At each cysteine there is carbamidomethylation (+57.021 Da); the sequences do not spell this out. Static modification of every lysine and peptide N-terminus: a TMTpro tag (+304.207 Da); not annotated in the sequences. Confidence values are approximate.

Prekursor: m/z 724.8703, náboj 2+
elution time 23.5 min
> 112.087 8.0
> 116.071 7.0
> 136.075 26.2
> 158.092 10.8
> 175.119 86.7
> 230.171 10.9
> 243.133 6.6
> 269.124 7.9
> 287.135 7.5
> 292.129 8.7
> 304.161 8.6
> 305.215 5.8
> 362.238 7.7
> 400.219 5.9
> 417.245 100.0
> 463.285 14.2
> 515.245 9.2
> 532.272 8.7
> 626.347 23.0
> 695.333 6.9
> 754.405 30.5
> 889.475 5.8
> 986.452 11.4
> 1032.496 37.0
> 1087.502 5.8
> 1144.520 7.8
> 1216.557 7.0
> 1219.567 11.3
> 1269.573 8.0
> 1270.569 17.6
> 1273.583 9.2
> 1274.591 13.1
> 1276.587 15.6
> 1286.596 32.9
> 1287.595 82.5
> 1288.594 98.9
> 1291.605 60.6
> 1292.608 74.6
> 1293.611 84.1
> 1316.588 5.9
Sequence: GTYQYDLER (almost certain, 99%)
Mods: only the fixed ones; Chemical formula: C58[13C]7H98N14[15N]2O21; Precursor mass error: -0.5 ppm; Share of listed intensity explained: 43%; From protein: A-kinase anchor protein 13 (AKAP13, Q12802); Protein positions: 2645-2653; Observed mass: 1447.726 Da; Order taken from the database: none
Annotation: 175.12 -> y1, 304.16 -> y2, 417.25 -> y3, 532.27 -> y4, 695.33 -> y5, 986.45 -> y7, 1087.50 -> y8, 362.24 -> b1, 463.29 -> b2, 626.35 -> b3, 754.41 -> b4, 1032.50 -> b6, 158.09 -> y1-17, 287.14 -> y2-17, 400.22 -> y3-17, 515.25 -> y4-17, 243.13 -> int LE, 292.13 -> int YQ, 112.09 -> immonium R-17, 136.08 -> immonium Y, 305.22 -> intact tag

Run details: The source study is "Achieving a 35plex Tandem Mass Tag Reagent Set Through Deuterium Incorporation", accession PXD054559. The origin of the sample is Homo sapiens. Digestion was done with trypsin. MS/MS fragmentation: HCD.